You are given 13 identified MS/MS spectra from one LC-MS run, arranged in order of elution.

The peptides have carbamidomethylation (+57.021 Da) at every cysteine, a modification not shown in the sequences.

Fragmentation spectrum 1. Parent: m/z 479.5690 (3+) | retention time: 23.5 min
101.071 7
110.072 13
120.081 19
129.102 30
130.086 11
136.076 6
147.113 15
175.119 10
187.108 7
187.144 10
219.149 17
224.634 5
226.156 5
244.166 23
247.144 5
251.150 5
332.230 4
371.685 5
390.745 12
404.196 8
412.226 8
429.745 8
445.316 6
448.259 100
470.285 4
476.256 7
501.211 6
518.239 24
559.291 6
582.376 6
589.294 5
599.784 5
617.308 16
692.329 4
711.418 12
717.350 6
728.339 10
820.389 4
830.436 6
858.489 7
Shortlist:
1. KM(ox)TVTDQVNCPK 0.99
What each peak is:
* 147.113 = y1
* 244.166 = y2
* 404.196 = y3
* 518.239 = y4
* 617.308 = y5
* 476.256 = b4
* 692.329 = b6
* 820.389 = b7
* 129.102 = y1-18
* 130.086 = y1-17
* 226.156 = y2-18
* 501.211 = y4-17
* 728.339 = y6-17
* 559.291 = b5-18
* 448.259 = a4
* 101.071 = immonium Q

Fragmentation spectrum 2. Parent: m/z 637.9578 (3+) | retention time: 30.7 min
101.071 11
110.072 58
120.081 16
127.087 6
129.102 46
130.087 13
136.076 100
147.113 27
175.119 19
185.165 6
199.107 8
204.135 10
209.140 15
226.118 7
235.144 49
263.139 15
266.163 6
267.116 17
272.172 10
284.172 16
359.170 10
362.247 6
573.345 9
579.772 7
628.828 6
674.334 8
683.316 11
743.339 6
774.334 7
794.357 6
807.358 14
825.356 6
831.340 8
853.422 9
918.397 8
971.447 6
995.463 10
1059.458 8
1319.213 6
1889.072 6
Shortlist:
1. VYTSTSDVM(ox)THENFHK 0.90
What each peak is:
* 147.113 = y1
* 284.172 = y2
* 1059.458 = y8
* 579.772 = y9^2
* 263.139 = b2
* 129.102 = y1-18
* 130.087 = y1-17
* 266.163 = y2-18
* 794.357 = y6-17
* 995.463 = y8-64
* 235.144 = a2
* 110.072 = immonium H
* 120.081 = immonium F
* 136.076 = immonium Y

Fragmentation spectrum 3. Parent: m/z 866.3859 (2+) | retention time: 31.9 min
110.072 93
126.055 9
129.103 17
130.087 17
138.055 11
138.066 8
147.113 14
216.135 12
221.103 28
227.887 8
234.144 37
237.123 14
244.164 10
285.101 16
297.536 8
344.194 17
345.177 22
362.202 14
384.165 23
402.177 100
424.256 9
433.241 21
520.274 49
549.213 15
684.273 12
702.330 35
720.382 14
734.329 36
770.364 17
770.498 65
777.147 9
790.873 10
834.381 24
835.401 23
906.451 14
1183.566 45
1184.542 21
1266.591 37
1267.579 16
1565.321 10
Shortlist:
1. TYHM(ox)YNADSISAQSK 0.99
What each peak is:
* 147.113 = y1
* 234.144 = y2
* 362.202 = y3
* 433.241 = y4
* 520.274 = y5
* 720.382 = y7
* 906.451 = y9
* 1183.566 = y11
* 734.329 = y13^2
* 402.177 = b3
* 549.213 = b4
* 129.103 = y1-18
* 130.087 = y1-17
* 216.135 = y2-18
* 344.194 = y3-18
* 345.177 = y3-17
* 1266.591 = y12-64
* 702.330 = y13-64^2
* 384.165 = b3-18
* 237.123 = a2
* 834.381 = parent-64^2
* 285.101 = internal HM(ox)
* 110.072 = immonium H

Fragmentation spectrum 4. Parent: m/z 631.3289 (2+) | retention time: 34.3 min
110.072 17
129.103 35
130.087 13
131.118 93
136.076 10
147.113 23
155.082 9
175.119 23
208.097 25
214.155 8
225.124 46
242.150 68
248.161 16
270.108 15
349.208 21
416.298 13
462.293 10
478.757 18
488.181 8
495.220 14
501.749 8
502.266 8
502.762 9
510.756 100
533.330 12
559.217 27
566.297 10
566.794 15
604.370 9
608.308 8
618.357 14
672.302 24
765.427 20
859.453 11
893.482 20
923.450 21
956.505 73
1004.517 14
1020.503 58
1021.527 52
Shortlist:
1. LQPGDM(ox)AAITTK 0.99
What each peak is:
* 147.113 = y1
* 248.161 = y2
* 349.208 = y3
* 462.293 = y4
* 533.330 = y5
* 604.370 = y6
* 923.450 = y9
* 1020.503 = y10
* 510.756 = y10^2
* 242.150 = b2
* 129.103 = y1-18
* 130.087 = y1-17
* 859.453 = y9-64
* 956.505 = y10-64
* 478.757 = y10-64^2
* 501.749 = y10-18^2
* 225.124 = b2-17
* 214.155 = a2
* 155.082 = internal PG
* 270.108 = internal PGD
* 488.181 = internal PGDM(ox)A
* 559.217 = internal PGDM(ox)AA
Apparently also in the isolation window: IQQQFSDLKR/2 at m/z 631.85, with y1 175.119, y3 416.298, y5 618.357, y6 765.427, y7 893.482

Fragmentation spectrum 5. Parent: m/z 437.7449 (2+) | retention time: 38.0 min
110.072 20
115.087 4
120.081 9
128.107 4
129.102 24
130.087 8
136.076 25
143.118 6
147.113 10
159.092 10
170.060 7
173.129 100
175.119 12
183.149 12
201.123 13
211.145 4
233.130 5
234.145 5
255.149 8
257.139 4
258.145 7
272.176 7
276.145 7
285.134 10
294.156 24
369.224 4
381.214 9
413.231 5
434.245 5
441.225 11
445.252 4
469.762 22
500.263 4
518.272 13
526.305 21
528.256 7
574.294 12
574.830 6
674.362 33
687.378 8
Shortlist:
1. SLGVHFSK 0.99
What each peak is:
* 147.113 = y1
* 234.145 = y2
* 381.214 = y3
* 518.272 = y4
* 674.362 = y6
* 201.123 = b2
* 258.145 = b3
* 129.102 = y1-18
* 130.087 = y1-17
* 500.263 = y4-18
* 173.129 = a2
* 257.139 = internal HF-28
* 285.134 = internal HF
* 294.156 = internal GVH
* 441.225 = internal GVHF
* 110.072 = immonium H
* 120.081 = immonium F

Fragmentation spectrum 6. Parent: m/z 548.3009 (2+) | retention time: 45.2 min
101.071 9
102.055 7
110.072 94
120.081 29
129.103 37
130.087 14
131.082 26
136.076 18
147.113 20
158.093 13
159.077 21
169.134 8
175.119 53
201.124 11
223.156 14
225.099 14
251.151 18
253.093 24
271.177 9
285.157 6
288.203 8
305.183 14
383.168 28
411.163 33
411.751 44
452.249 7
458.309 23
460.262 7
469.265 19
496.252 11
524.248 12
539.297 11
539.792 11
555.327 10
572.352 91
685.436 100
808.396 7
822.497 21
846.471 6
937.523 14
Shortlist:
1. SADHLNGLLR 0.99
What each peak is:
* 175.119 = y1
* 288.203 = y2
* 458.309 = y4
* 572.352 = y5
* 685.436 = y6
* 822.497 = y7
* 411.751 = y7^2
* 937.523 = y8
* 469.265 = y8^2
* 159.077 = b2
* 411.163 = b4
* 524.248 = b5
* 808.396 = b8
* 158.093 = y1-17
* 271.177 = y2-17
* 555.327 = y5-17
* 460.262 = y8-18^2
* 131.082 = a2
* 383.168 = a4
* 496.252 = a5
* 539.297 = parent-18^2
* 223.156 = internal HL-28
* 225.099 = internal DH-28
* 251.151 = internal HL
* 253.093 = internal DH
* 285.157 = internal LNG
* 110.072 = immonium H

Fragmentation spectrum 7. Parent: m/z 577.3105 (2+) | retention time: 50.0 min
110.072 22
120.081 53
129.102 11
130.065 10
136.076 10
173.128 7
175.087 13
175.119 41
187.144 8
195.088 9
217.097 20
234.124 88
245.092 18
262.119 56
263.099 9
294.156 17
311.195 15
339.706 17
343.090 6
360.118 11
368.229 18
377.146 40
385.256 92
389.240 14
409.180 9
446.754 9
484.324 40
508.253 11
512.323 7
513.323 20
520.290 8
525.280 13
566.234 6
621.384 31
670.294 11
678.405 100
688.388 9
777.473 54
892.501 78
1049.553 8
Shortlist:
1. NFDVGHVPIR 0.99
What each peak is:
* 175.119 = y1
* 385.256 = y3
* 484.324 = y4
* 621.384 = y5
* 311.195 = y5^2
* 678.405 = y6
* 339.706 = y6^2
* 777.473 = y7
* 389.240 = y7^2
* 892.501 = y8
* 446.754 = y8^2
* 520.290 = y9^2
* 262.119 = b2
* 377.146 = b3
* 670.294 = b6
* 368.229 = y3-17
* 245.092 = b2-17
* 360.118 = b3-17
* 234.124 = a2
* 195.088 = internal GH
* 294.156 = internal VGH
* 110.072 = immonium H
* 120.081 = immonium F

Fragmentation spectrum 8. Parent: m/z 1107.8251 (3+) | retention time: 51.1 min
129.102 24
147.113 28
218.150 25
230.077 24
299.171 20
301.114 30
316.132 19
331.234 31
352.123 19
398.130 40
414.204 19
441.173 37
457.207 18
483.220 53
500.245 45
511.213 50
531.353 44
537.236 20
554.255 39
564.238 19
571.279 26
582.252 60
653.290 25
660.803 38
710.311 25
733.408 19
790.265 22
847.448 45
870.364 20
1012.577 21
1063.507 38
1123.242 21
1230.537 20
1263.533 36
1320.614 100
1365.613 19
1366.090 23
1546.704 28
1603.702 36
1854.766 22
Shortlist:
1. ANDGGLAAGAPAM(ox)HM(ox)ASYGPEPCTDNSDSLIAK 0.90
What each peak is:
* 147.113 = y1
* 218.150 = y2
* 331.234 = y3
* 531.353 = y5
* 733.408 = y7
* 847.448 = y8
* 1063.507 = y10
* 1320.614 = y12
* 660.803 = y12^2
* 1546.704 = y14
* 1603.702 = y15
* 301.114 = b3
* 129.102 = y1-18
* 398.130 = b5-17
* 511.213 = b6-17
* 582.252 = b7-17
* 653.290 = b8-17
* 710.311 = b9-17
* 1854.766 = b20-18
* 230.077 = internal ND
* 299.171 = internal GGLA
* 316.132 = internal PAM(ox)

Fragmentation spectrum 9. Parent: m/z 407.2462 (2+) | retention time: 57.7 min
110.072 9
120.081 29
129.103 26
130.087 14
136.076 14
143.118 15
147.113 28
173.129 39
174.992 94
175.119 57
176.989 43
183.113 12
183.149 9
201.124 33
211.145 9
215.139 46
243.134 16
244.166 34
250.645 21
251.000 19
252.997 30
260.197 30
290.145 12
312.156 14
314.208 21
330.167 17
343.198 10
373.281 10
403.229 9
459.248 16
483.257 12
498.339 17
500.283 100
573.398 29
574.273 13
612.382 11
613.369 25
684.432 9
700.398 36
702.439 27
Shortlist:
1. LSLPLDR 0.99
What each peak is:
* 175.119 = y1
* 290.145 = y2
* 403.229 = y3
* 500.283 = y4
* 250.645 = y4^2
* 613.369 = y5
* 700.398 = y6
* 201.124 = b2
* 314.208 = b3
* 483.257 = y4-17
* 183.113 = b2-18
* 173.129 = a2

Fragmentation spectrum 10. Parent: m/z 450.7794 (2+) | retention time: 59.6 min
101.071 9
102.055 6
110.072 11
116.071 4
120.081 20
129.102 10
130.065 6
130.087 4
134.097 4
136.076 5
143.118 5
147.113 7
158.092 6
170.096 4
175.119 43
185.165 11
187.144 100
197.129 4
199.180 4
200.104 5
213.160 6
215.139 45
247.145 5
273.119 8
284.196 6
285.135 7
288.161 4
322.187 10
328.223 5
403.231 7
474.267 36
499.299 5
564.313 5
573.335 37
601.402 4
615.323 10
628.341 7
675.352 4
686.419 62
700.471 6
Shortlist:
1. TLLVAIDR 0.99
What each peak is:
* 175.119 = y1
* 403.231 = y3
* 474.267 = y4
* 573.335 = y5
* 686.419 = y6
* 215.139 = b2
* 328.223 = b3
* 158.092 = y1-17
* 273.119 = y2-17
* 197.129 = b2-18
* 187.144 = a2
* 185.165 = internal LV-28
* 213.160 = internal LV
* 284.196 = internal LVA

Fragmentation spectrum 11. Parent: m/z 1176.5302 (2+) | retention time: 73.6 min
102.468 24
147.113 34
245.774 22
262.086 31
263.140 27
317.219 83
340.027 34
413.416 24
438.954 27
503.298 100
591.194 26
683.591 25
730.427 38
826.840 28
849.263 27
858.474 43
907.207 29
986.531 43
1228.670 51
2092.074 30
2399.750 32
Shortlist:
1. AAGM(ox)NM(ox)EEEEELQQNLWGLK 0.90
What each peak is:
* 147.113 = y1
* 317.219 = y3
* 503.298 = y4
* 730.427 = y6
* 1228.670 = y10
* 591.194 = b6-17
* 262.086 = internal M(ox)N

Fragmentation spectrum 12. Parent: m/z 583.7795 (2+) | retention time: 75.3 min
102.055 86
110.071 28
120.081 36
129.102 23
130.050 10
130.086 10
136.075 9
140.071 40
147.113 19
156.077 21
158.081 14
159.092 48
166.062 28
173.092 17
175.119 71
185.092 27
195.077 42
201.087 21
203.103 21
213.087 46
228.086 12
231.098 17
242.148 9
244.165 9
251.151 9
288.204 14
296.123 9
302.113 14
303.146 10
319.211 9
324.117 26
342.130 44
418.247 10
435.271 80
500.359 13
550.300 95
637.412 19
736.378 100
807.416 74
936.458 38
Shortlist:
1. ETEAWDFLR 0.99
What each peak is:
* 175.119 = y1
* 288.204 = y2
* 435.271 = y3
* 550.300 = y4
* 736.378 = y5
* 807.416 = y6
* 936.458 = y7
* 231.098 = b2
* 418.247 = y3-17
* 213.087 = b2-18
* 342.130 = b3-18
* 102.055 = a1
* 203.103 = a2
* 173.092 = internal EA-28
* 201.087 = internal EA
* 302.113 = internal WD
* 120.081 = immonium F
* 159.092 = immonium W

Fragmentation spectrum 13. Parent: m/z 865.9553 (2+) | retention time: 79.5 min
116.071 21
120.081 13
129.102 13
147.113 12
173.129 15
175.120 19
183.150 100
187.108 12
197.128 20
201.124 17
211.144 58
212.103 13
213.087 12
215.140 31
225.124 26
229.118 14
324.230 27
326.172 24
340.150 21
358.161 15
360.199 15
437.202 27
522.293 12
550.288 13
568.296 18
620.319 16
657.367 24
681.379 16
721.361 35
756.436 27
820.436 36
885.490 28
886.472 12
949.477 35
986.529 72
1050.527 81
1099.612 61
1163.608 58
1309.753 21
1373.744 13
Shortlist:
1. ELDPILTEVTLM(ox)NAR 0.99
What each peak is:
* 175.120 = y1
* 360.199 = y3
* 620.319 = y5
* 721.361 = y6
* 820.436 = y7
* 949.477 = y8
* 1050.527 = y9
* 1163.608 = y10
* 1373.744 = y12
* 358.161 = b3
* 568.296 = b5
* 681.379 = b6
* 657.367 = y6-64
* 756.436 = y7-64
* 986.529 = y9-64
* 1099.612 = y10-64
* 1309.753 = y12-64
* 225.124 = b2-18
* 340.150 = b3-18
* 437.202 = b4-18
* 550.288 = b5-18
* 215.140 = a2
* 173.129 = internal VT-28
* 183.150 = internal PI-28
* 201.124 = internal VT
* 211.144 = internal PI
* 213.087 = internal DP
* 229.118 = internal LD
* 324.230 = internal PIL
* 326.172 = internal LDP

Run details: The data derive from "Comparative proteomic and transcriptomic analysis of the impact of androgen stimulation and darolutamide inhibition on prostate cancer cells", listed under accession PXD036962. Taxonomy: Homo sapiens. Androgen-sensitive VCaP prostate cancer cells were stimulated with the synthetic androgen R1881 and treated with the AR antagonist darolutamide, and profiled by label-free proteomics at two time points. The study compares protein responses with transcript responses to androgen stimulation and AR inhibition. Experimental condition: strain: VCaP; material: prostate cancer cell line. The proteins were cleaved with trypsin. Mass spectrometer Q Exactive Plus, fragmentation HCD.